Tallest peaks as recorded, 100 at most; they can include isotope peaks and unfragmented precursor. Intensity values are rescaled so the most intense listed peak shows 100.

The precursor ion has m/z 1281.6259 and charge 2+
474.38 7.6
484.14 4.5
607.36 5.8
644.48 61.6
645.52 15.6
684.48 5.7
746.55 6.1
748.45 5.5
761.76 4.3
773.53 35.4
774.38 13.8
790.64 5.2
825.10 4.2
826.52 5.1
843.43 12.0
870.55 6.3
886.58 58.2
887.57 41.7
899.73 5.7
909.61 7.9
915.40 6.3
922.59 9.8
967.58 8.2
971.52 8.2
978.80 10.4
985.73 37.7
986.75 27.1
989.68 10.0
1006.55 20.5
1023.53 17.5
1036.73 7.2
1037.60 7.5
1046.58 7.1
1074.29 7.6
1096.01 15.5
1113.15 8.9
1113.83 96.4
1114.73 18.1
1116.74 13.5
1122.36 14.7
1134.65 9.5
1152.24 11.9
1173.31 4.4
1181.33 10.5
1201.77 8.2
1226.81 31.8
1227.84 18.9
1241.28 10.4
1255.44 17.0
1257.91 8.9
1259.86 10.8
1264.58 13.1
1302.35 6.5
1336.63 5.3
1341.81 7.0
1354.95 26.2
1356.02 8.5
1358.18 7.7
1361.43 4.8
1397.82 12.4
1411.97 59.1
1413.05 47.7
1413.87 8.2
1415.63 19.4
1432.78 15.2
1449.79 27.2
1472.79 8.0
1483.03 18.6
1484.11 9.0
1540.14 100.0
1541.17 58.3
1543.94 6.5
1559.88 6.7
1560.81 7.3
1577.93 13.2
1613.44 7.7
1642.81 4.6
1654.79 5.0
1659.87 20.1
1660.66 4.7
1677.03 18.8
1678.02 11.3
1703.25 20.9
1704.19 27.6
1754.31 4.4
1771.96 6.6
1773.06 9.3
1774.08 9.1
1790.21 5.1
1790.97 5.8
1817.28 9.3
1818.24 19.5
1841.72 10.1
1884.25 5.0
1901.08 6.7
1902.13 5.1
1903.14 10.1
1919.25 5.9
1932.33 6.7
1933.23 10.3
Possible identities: {"SDVNNTDNYGAGQIQVLEGLEAVR": "99%"}
PTMs: none
Error: +0.6 ppm
Matched intensity: 67%
Cleavage: one end was not made by the enzyme
Order not fixed by the main ion series: S1-N4, N5-D7, N8-Y9, G19-L20, E21-R24
Ion assignments: 474.38 (y4) | 644.48 (y6) | 645.52 (y6 isotope) | 746.55 (b7) | 773.53 (y7) | 774.38 (y7 isotope) | 843.43 (b8-NH3) | 886.58 (y8) | 887.57 (y8 isotope) | 985.73 (y9) | 986.75 (y9 isotope) | 1006.55 (b9-NH3) | 1023.53 (b9) | 1074.29 (y20++) | 1113.83 (y10) | 1114.73 (y10 isotope) | 1122.36 (y21-H2O++) | 1134.65 (b11-NH3) | 1226.81 (y11) | 1227.84 (y11 isotope) | 1336.63 (b13) | 1354.95 (y12) | 1356.02 (y12 isotope) | 1411.97 (y13) | 1413.05 (y13 isotope) | 1432.78 (b14-NH3) | 1449.79 (b14) | 1483.03 (y14) | 1484.11 (y14 isotope) | 1540.14 (y15) | 1541.17 (y15 isotope) | 1559.88 (b15-H2O) | 1560.81 (b15-NH3) | 1577.93 (b15) | 1659.87 (b16-NH3) | 1677.03 (b16) | 1678.02 (b16 isotope) | 1771.96 (b17-H2O) | 1773.06 (b17-NH3) | 1774.08 (b17-NH3 isotope) | 1901.08 (b18-H2O)

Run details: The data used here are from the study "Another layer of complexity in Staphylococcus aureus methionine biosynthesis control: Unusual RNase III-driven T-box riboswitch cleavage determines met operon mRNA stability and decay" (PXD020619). Source organism: Staphylococcus aureus subsp. aureus str. Newman. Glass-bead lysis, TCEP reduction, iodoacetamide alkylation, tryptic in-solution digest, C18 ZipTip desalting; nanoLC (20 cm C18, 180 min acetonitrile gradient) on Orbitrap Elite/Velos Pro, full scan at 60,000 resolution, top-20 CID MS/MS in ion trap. Recorded for this sample: strain: Newman; material: cells; medium: chemically defined medium without methionine; treatment: methionine addition after methionine deprivation; dose: 10 mM methionine. Proteolytic enzyme: trypsin. Fragment masses are of low resolution, good to about 0.5 m/z.